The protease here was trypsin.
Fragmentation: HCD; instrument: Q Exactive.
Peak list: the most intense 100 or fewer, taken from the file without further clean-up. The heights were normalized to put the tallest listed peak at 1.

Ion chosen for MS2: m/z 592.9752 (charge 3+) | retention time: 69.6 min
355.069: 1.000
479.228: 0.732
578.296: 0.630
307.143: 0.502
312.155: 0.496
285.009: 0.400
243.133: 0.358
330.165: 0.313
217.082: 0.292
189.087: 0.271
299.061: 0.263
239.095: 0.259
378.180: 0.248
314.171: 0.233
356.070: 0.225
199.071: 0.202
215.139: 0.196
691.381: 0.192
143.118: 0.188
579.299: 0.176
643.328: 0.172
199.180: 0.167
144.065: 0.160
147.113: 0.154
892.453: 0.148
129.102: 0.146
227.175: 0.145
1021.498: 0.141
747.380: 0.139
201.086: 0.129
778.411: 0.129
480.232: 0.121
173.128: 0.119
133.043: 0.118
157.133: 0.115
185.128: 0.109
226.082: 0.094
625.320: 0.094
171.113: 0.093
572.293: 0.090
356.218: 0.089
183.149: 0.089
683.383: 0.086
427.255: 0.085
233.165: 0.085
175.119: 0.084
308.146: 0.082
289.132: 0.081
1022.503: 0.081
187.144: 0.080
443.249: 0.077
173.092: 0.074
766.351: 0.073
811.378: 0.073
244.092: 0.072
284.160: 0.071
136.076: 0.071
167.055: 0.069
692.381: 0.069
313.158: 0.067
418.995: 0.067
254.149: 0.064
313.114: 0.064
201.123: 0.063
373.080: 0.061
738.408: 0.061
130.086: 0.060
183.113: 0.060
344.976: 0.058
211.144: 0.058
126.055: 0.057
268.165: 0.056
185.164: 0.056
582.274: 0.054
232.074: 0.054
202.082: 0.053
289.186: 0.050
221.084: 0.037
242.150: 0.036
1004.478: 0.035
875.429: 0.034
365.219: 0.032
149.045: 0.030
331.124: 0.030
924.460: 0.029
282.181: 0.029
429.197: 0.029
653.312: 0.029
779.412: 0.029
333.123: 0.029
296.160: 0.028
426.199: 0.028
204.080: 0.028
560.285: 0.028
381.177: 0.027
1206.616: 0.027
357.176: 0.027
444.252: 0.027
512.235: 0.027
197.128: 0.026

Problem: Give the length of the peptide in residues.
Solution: Residue count: 16.

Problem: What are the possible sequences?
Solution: DTLLEAIENSLVTAC(+57.02)K, 0.99

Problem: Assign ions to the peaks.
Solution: y1-H2O at 129.102, y1-NH3 at 130.086, immonium C(cam) at 133.043, y1 at 147.113, internal AI-CO at 157.133, internal TA at 173.092, internal SL-CO at 173.128, internal SL-H2O at 183.113, internal AI at 185.128, internal TL-CO at 187.144, a2 at 189.087, internal TL-H2O at 197.128, b2-H2O at 199.071, internal LL-CO at 199.180, internal EA at 201.086, internal SL at 201.123, internal NS at 202.082, internal AC(+57.02)-CO at 204.080, internal TL at 215.139, b2 at 217.082, internal EN-H2O at 226.082, internal LL at 227.175, internal AC(+57.02) at 232.074, internal LE at 243.133, internal EN at 244.092, y2-H2O at 289.132, internal LEA-H2O at 296.160, y2 at 307.143, y2 M+1 at 308.146, b3-H2O at 312.155, internal ENS-H2O at 313.114, b3-H2O M+1 at 313.158, internal LEA at 314.171, b3 at 330.165, internal ENS at 331.124, internal TAC(+57.02) at 333.123, internal LLE at 356.218, internal IEN at 357.176, y3 at 378.180, internal LLEA at 427.255, b4 at 443.249, b4 M+1 at 444.252, y4 at 479.228, y4 M+1 at 480.232, y5-H2O at 560.285, b5 at 572.293, y5 at 578.296, y5 M+1 at 579.299, b6-H2O at 625.320, b6 at 643.328, y6 at 691.381, y6 M+1 at 692.381, b7-H2O at 738.408, y7 at 778.411, y7 M+1 at 779.412, y8-NH3 at 875.429, y8 at 892.453, y9-NH3 at 1004.478, y9 at 1021.498, y9 M+1 at 1022.503

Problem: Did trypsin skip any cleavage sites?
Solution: Missed sites: 0.

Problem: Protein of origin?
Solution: Transcription termination/antitermination protein NusA (nusA, C7GDL0), residues 40 to 55.